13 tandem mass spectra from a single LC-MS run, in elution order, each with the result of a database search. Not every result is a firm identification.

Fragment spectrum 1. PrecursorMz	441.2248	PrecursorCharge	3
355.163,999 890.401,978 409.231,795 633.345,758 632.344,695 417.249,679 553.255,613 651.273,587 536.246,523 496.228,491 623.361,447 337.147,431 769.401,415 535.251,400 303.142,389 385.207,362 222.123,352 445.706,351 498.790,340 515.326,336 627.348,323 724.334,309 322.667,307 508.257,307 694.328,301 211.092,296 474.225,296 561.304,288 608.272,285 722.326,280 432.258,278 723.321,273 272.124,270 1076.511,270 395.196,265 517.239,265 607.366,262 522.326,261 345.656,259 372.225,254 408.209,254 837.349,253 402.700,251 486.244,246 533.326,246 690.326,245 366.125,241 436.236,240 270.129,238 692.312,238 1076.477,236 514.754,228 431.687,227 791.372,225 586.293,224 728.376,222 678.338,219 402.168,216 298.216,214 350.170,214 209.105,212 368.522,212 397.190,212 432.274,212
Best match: [-18.0106]-EKDPTHAEWVK
ID confidence: 70%
Next best: -
Ion assignments: 432.258 [y_3], 561.304 [y_4], 632.344 [y_5], 769.401 [y_6], 385.207 [y_6^2], 355.163 [b_3], 553.255 [b_5], 690.326 [b_6], 890.401 [b_8], 445.706 [b_8^2], 1076.477 [b_9], 222.123 [b_2-H2O], 337.147 [b_3-H2O], 535.251 [b_5-H2O], 536.246 [internal PTHAE], 722.326 [internal PTHAEW]

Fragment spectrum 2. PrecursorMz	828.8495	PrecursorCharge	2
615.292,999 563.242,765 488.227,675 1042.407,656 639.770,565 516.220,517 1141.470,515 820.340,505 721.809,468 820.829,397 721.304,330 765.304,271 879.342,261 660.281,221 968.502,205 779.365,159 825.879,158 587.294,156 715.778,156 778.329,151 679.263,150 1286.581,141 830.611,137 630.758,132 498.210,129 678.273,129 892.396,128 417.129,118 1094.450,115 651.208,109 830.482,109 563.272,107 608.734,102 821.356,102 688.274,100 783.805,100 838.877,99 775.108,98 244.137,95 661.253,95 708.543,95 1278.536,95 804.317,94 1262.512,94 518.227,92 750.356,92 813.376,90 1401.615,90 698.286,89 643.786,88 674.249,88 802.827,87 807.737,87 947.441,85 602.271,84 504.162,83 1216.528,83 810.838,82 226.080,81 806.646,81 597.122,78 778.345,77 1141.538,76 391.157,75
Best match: TNYHVYNSN[+0.9840]GEDSR
ID confidence: 99%
Next best: -
Ion assignments: 563.242 [y_5], 678.273 [y_6], 765.304 [y_7], 879.342 [y_8], 1042.407 [y_9], 1141.470 [y_10], 1278.536 [y_11], 639.770 [y_11^2], 721.304 [y_12^2], 778.329 [y_13^2], 516.220 [b_4], 615.292 [b_5], 778.345 [b_6], 892.396 [b_7], 1094.450 [b_9], 698.286 [b_12^2], 244.137 [y_2-H2O], 661.253 [y_6-NH3], 630.758 [y_11-H2O^2], 498.210 [b_4-H2O], 1262.512 [b_11-H2O], 488.227 [a_4], 587.294 [a_5], 750.356 [a_6], 820.340 [prec-NH3^2], 417.129 [internal N[+0.9840]GED], 721.809 [y_12^2+i]

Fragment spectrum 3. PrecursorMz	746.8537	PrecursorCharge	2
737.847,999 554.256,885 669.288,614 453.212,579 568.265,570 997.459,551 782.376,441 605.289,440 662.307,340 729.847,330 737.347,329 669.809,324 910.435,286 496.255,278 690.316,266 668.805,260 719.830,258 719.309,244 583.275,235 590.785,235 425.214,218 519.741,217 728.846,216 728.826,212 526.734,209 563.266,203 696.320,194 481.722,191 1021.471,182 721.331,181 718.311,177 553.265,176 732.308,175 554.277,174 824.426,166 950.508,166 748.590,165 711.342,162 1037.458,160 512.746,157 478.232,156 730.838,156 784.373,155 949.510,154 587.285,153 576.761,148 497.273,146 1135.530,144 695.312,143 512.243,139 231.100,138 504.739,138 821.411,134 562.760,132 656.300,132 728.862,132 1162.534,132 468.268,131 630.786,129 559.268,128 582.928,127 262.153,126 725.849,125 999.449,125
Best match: unknown

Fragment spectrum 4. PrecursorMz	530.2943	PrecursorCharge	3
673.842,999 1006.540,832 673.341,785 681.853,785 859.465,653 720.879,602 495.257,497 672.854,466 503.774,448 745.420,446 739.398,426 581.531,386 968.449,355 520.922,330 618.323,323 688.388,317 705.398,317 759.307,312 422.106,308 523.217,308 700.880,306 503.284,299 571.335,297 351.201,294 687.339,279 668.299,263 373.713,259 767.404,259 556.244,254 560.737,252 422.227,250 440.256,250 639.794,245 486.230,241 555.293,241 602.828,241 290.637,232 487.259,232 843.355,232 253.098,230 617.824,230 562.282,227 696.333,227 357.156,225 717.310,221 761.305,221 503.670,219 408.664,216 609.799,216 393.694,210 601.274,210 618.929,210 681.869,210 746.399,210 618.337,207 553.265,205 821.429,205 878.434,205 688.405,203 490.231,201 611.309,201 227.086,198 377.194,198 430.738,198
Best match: LLQDLFNGK[+57.0215]ELNK
ID confidence: 75%
Next best: -
Ion assignments: 503.284 [y_4], 688.405 [y_5], 745.420 [y_6], 859.465 [y_7], 1006.540 [y_8], 503.774 [y_8^2], 617.824 [y_10^2], 681.853 [y_11^2], 495.257 [y_8-NH3^2], 672.854 [y_11-H2O^2], 673.341 [y_11-NH3^2], 486.230 [internal NGK[+57.0215]E], 490.231 [internal DLFN], 618.323 [y_10^2+i], 673.842 [y_11-NH3^2+i]

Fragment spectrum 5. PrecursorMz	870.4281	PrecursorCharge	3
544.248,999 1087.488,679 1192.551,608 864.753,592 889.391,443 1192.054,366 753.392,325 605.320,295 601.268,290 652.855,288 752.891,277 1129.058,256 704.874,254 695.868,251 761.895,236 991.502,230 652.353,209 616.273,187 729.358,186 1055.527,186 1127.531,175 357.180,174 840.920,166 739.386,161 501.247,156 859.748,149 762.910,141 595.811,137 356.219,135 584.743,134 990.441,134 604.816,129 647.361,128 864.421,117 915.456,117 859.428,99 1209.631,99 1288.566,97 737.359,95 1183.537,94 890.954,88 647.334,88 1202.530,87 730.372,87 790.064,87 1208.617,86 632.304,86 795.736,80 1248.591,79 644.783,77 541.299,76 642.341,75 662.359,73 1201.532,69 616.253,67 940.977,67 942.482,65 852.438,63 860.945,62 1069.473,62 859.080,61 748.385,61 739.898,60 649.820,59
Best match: not identified

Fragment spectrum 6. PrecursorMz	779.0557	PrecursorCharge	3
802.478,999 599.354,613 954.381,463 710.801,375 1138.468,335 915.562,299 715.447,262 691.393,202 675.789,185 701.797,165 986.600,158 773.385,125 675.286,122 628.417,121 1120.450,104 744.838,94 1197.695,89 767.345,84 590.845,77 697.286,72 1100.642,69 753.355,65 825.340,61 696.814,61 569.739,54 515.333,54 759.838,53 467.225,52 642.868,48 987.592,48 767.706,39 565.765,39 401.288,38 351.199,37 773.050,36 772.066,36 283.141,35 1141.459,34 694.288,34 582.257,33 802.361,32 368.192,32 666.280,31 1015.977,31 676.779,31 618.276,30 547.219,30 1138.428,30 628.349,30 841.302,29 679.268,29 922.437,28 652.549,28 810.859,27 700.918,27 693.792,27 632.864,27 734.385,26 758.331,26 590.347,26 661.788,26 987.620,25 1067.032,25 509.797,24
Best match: unknown

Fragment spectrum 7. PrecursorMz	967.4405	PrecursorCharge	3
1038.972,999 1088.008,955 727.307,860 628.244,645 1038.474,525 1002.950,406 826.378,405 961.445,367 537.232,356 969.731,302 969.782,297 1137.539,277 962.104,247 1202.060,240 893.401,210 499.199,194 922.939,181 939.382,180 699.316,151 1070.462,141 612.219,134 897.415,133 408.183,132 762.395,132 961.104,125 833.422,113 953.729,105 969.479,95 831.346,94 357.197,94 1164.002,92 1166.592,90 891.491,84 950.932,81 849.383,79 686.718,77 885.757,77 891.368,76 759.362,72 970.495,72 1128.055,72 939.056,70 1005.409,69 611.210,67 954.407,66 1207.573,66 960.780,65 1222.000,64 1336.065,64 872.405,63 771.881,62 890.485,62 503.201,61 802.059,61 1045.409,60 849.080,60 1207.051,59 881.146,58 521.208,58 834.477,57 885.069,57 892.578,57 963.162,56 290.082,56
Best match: EDLELDSSHYDN[+0.9840]DKAEFGGFGLINGR picked at isotope +1
ID confidence: 45%
Next best: GAQKENGEGEFEDNIEEKTINEEYK - 10%
Ion assignments for the leading candidate: 890.485 [y_9], 1166.592 [y_11], 1207.051 [y_22^2], 1005.409 [b_17^2], 961.104 [prec-H2O^3], 961.445 [prec-NH3^3], 891.491 [y_9+i]

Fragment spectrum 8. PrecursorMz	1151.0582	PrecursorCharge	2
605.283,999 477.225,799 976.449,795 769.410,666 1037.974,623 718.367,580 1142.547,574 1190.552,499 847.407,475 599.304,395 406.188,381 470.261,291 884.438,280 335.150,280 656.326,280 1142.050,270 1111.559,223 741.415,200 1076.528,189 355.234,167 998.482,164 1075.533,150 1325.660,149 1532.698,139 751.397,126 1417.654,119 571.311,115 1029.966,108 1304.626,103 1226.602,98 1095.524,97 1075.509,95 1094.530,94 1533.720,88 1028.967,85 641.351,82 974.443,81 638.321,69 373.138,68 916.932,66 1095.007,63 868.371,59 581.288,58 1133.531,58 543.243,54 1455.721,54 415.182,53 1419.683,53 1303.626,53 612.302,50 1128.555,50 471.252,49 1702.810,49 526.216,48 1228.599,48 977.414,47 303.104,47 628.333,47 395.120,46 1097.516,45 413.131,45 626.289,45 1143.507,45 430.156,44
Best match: LIQDEGIDNLT[+27.9949]VDELQAAC[+57.0215]R
ID confidence: 85%
Next best: -
Ion assignments: 335.150 [y_2], 406.188 [y_3], 477.225 [y_4], 605.283 [y_5], 718.367 [y_6], 847.407 [y_7], 1190.552 [y_10], 1303.626 [y_11], 1532.698 [y_13], 1702.810 [y_15], 1037.974 [y_18^2], 355.234 [b_3], 470.261 [b_4], 599.304 [b_5], 656.326 [b_6], 769.410 [b_7], 884.438 [b_8], 998.482 [b_9], 1111.559 [b_10], 1028.967 [y_18-H2O^2], 581.288 [b_5-H2O], 638.321 [b_6-H2O], 751.397 [b_7-H2O], 571.311 [a_5], 628.333 [a_6], 741.415 [a_7], 1142.050 [prec-H2O^2], 1142.547 [prec-NH3^2], 373.138 [internal QDE], 415.182 [internal DEGI], 430.156 [internal QDEG]

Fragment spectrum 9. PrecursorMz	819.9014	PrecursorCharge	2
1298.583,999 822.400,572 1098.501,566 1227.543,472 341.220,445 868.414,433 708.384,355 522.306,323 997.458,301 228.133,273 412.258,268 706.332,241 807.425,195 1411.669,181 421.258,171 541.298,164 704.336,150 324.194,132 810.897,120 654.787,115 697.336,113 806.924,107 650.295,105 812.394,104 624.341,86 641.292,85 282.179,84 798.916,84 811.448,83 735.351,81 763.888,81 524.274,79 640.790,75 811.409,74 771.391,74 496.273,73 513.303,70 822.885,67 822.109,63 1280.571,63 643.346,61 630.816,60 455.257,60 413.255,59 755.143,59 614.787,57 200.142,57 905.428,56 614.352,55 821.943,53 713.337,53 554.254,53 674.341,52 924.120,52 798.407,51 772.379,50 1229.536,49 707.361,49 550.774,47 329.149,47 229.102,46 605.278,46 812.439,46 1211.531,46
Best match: NLIAETEC[+57.0215]WSFVR[+14.0157]
ID confidence: 60%
Next best: -
Ion assignments: 522.306 [y_4], 708.384 [y_5], 868.414 [y_6], 997.458 [y_7], 1098.501 [y_8], 1227.543 [y_9], 1298.583 [y_10], 1411.669 [y_11], 706.332 [y_11^2], 228.133 [b_2], 341.220 [b_3], 412.258 [b_4], 541.298 [b_5], 771.391 [b_7], 605.278 [y_9-H2O^2], 1280.571 [y_10-H2O], 640.790 [y_10-H2O^2], 641.292 [y_10-NH3^2], 697.336 [y_11-H2O^2], 324.194 [b_3-NH3], 524.274 [b_5-NH3], 624.341 [b_6-H2O], 200.142 [a_2], 513.303 [a_5], 810.897 [prec-H2O^2]

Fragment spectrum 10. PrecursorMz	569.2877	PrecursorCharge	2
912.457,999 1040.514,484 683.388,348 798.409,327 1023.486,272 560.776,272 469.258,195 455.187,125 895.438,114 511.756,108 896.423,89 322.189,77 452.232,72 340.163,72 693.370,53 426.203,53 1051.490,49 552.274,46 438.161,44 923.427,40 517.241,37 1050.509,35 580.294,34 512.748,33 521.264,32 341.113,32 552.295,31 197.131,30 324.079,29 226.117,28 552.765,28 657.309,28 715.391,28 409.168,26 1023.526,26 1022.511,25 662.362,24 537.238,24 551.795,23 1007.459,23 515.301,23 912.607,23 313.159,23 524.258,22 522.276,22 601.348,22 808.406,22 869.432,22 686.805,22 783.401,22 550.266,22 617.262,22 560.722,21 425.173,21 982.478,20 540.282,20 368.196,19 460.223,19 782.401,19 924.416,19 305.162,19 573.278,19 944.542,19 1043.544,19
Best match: PQNDLTFFR
ID confidence: 99%
Next best: -
Ion assignments: 322.189 [y_2], 469.258 [y_3], 683.388 [y_5], 798.409 [y_6], 912.457 [y_7], 1040.514 [y_8], 226.117 [b_2], 340.163 [b_3], 455.187 [b_4], 305.162 [y_2-NH3], 452.232 [y_3-NH3], 552.295 [y_4-H2O], 895.438 [y_7-NH3], 1022.511 [y_8-H2O], 1023.486 [y_8-NH3], 511.756 [y_8-H2O^2], 438.161 [b_4-NH3], 550.266 [b_5-H2O], 560.776 [prec-NH3^2]

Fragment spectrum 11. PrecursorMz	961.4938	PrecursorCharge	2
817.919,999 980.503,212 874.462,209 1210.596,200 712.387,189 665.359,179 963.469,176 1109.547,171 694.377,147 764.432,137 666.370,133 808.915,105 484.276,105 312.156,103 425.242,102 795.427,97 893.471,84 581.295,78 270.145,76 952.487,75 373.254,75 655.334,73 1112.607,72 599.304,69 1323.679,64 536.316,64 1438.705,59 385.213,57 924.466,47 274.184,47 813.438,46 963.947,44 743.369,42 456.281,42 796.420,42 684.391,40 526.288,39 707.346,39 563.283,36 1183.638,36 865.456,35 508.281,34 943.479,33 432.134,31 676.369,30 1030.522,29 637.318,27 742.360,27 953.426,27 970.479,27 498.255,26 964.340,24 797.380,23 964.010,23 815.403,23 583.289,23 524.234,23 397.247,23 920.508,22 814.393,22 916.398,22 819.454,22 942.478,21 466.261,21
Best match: no peptide assigned

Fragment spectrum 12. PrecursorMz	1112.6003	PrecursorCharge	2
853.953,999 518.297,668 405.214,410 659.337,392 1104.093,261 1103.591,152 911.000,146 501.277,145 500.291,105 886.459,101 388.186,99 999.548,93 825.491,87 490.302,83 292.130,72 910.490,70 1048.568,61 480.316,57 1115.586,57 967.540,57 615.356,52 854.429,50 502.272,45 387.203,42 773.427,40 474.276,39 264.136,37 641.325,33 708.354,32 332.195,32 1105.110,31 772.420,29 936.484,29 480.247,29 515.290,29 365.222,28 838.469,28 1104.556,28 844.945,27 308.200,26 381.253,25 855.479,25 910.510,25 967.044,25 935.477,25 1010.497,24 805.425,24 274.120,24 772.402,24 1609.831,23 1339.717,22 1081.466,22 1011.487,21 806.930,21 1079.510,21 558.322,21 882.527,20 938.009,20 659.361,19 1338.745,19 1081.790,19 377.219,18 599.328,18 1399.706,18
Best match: no confident match

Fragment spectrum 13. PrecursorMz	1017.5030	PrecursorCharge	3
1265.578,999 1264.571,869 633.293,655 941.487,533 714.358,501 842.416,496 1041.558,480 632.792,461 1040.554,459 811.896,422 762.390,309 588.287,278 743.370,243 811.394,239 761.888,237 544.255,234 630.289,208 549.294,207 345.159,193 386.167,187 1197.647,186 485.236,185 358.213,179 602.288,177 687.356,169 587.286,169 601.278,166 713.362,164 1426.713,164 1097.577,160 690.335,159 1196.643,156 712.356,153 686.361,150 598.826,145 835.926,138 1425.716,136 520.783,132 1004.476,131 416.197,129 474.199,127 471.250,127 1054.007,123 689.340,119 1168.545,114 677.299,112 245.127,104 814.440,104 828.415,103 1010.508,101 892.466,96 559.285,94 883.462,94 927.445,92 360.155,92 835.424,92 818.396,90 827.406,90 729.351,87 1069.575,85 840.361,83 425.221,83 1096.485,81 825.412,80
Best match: C[+57.0215]ALAQGVQVVGVNDP[+15.9949]FIPADYMVYMFK picked at isotope +2
ID confidence: 90%
Next best: -
Ion assignments: 425.221 [y_3], 588.287 [y_4], 687.356 [y_5], 818.396 [y_6], 1096.485 [y_8], 1264.571 [y_10], 632.792 [y_10^2], 689.340 [y_11^2], 345.159 [b_3], 416.197 [b_4], 544.255 [b_5], 601.278 [b_6], 358.213 [internal FIP], 386.167 [internal GVND], 677.299 [internal PADYMV], 633.293 [y_10^2+i], 1265.578 [y_10+i]

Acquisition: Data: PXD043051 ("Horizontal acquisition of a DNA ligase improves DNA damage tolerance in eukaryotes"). Sampled organism(s): Adineta vaga. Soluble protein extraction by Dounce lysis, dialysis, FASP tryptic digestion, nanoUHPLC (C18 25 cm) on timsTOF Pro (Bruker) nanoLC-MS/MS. Recorded for this sample: material: whole animal soluble protein extract. Cleaved with trypsin. MS/MS acquired on timsTOF Pro.